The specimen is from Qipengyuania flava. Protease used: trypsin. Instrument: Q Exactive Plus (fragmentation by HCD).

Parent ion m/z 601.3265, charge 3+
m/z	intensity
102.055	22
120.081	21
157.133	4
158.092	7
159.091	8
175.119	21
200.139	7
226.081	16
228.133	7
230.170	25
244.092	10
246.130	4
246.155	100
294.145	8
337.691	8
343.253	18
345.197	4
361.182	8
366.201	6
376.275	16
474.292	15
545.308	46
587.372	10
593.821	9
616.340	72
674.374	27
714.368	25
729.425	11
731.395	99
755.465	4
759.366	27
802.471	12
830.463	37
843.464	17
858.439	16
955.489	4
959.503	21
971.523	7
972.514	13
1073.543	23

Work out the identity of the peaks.
175.119	y1 +R
246.155	y2 +A
361.182	y3 +N[Deamidated]
545.308	y5 +AI
616.340	y6 +A
729.425	y7 +L
843.464	y8 +N
972.514	y9 +E
343.253	b1 +[TMT6plex]-L
474.292	b2 +M
674.374	b4 +AE
731.395	b5 +G
830.463	b6 +V
959.503	b7 +E
1073.543	b8 +N
158.092	y1-NH3
955.489	y9-NH3
802.471	a6
200.139	internal NL-CO
226.081	internal EN-H2O
228.133	internal NL
244.092	internal EN
102.055	immonium E
230.170	intact tag

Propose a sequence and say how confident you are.
[TMT6plex]-LMAEGVENLAAIN[Deamidated]AR (prob. 99%)

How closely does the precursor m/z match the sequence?
Theory gives m/z 601.3275; the error is then -1.7 ppm.